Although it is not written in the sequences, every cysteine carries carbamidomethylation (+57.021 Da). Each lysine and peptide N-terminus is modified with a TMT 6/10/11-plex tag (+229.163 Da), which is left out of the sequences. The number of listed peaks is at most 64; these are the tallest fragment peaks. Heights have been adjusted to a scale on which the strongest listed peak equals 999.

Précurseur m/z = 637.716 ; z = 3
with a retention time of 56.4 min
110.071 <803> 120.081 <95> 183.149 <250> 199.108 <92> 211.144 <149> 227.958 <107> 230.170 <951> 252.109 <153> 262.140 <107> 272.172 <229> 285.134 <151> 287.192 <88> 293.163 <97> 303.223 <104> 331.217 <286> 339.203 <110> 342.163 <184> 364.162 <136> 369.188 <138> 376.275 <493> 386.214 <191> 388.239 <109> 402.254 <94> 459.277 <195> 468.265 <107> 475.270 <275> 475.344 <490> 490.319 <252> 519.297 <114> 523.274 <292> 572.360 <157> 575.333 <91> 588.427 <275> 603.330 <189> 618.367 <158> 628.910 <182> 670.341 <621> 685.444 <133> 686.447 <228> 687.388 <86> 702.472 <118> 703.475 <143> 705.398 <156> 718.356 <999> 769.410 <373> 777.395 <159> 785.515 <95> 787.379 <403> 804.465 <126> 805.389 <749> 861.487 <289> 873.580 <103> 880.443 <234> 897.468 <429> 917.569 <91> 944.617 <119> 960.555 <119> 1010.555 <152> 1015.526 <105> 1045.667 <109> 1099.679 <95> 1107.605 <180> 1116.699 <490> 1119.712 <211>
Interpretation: TTSVSVGVPEHIVK
Confidence: 99%
Chemical formula: C80[13C]8H149N19[15N]2O25 | Calculated mass: 1910.1243 Da | Bond coverage: 10 of 13 | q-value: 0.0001 | From protein: GH23275p (Dmel\CG2246, Q9VA53) | Location: 273-286 | Taxon: Drosophila melanogaster | Neutral mass: 1910.126 Da | Order not fixed by the main ion series: T2-S3, P9-H11
Marked peaks: {"whole tag": 230.17, "H immonium": 110.07, "y1+": 376.28, "y2+": 475.34, "b7+": 861.49, "b1+": 331.22, "y3+": 588.43, "b4+": 618.37, "b5+": 705.40, "internal PEH": 364.16, "b6+": 804.47, "b8+": 960.56, "b3+": 519.30, "a1+": 303.22, "b5-H2O+": 687.39}

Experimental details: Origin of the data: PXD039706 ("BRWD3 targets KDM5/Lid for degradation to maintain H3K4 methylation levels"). Biological source: Drosophila melanogaster. Digestion of the proteins employed trypsin. For these measurements the instrument was Orbitrap Fusion and fragmentation was done by HCD.